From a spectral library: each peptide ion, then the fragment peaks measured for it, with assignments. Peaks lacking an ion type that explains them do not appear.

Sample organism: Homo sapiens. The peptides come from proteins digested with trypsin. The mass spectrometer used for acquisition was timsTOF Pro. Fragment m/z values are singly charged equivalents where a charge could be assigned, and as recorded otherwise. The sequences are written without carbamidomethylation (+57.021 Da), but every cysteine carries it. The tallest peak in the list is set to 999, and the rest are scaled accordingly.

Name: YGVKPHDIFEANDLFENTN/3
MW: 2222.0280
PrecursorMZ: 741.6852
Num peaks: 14
455.737 130 b8++
460.166 191 y4-NH3
477.196 131 y4
607.242 208 y5-NH3
1186.589 522 b10
1371.667 132 b12
1486.698 809 b13
1571.791 258 a14
1599.780 449 b14
1729.838 176 b15-NH3
1746.853 586 b15
1875.899 510 b16
1989.941 697 b17
2090.993 999 b18
Confidence: very strong

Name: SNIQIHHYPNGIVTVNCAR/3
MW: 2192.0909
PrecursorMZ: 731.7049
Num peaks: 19
426.198 12 b4-NH3
481.278 29 PNGIV internal
520.232 24 y4
556.310 38 b5
602.797 24 b10++
619.297 79 y5
682.344 18 y12++
693.380 28 b6
720.345 255 y6
725.701 21 parent-H2O+++
1200.621 95 y11
1261.607 59 b11
1346.697 140 a12
1356.671 25 b12-H2O
1374.687 127 b12
1473.755 62 b13
1637.819 184 y14
1878.944 43 y16
2193.102 999 parent
Confidence: very strong